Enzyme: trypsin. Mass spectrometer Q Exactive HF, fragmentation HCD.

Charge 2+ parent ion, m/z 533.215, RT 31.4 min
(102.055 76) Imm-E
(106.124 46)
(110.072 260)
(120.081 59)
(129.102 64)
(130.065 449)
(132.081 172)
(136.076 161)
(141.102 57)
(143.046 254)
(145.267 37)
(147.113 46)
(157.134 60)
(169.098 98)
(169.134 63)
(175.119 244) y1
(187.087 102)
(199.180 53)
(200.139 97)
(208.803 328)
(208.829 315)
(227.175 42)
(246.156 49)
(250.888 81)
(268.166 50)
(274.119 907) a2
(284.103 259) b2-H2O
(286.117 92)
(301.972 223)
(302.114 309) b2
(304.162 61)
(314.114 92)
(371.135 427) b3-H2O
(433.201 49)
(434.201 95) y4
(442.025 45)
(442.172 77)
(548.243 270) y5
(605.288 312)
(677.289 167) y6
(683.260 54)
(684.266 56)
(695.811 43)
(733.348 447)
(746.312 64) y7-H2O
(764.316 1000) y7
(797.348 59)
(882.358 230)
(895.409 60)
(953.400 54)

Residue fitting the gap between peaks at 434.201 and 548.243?
Gap of 114.042 observed, consistent with residue mass 114.043 for asparagine (N).

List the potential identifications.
{"DWSENSGDR": "almost certain, 99%"}

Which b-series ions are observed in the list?
b2.

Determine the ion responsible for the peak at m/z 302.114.
Peak at m/z 302.114, assigned b2: the first 2 residues (DW), charge 1+.